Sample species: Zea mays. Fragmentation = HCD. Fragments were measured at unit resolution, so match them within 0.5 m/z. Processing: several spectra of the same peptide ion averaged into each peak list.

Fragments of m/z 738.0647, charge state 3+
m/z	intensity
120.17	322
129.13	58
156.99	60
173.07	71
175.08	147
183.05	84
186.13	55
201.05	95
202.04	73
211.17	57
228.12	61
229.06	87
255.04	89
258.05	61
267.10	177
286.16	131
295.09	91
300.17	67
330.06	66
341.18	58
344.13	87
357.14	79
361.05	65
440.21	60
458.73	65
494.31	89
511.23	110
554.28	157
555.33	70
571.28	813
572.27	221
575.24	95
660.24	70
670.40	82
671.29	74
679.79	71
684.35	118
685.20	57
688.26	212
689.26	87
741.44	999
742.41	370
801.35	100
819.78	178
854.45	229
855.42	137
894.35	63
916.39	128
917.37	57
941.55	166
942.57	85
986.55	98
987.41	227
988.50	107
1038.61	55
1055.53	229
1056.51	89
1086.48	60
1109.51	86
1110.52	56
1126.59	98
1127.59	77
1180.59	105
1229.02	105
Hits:
  AGVEM(ox)ALIDAVANSIGIPLWR, probability 99%
Modified residues: oxidation on M5 | Explained intensity: 74% | Bonds covered: 17 of 20
Matched peaks:
120.17	322	n/a
129.13	58	b2
156.99	60	y1-H2O
173.07	71	n/a
175.08	147	y1
183.05	84	n/a
186.13	55	n/a
201.05	95	n/a
202.04	73	n/a
211.17	57	n/a
228.12	61	b3
229.06	87	n/a
255.04	89	n/a
258.05	61	n/a
267.10	177	n/a
286.16	131	y4++
295.09	91	n/a
300.17	67	n/a
330.06	66	n/a
341.18	58	n/a
344.13	87	y2-NH3
357.14	79	b4
361.05	65	y2
440.21	60	n/a
458.73	65	n/a
494.31	89	b10++
511.23	110	n/a
554.28	157	y4-NH3
555.33	70	y4-NH3 isotope
571.28	813	y4
572.27	221	y4 isotope
575.24	95	b6
660.24	70	a7
670.40	82	n/a
671.29	74	n/a
679.79	71	b14++
684.35	118	y5
685.20	57	y5 isotope
688.26	212	b7
689.26	87	b7 isotope
741.44	999	y6
742.41	370	y6 isotope
801.35	100	b8
819.78	178	y15++
854.45	229	y7
855.42	137	y7 isotope
894.35	63	n/a
916.39	128	b9
917.37	57	b9 isotope
941.55	166	y8
942.57	85	y8 isotope
986.55	98	n/a
987.41	227	b10
988.50	107	b10 isotope
1038.61	55	y9-NH3
1055.53	229	y9
1056.51	89	y9 isotope
1086.48	60	b11
1109.51	86	y10-NH3
1110.52	56	y10-NH3 isotope
1126.59	98	y10
1127.59	77	y10 isotope
1180.59	105	n/a
1229.02	105	n/a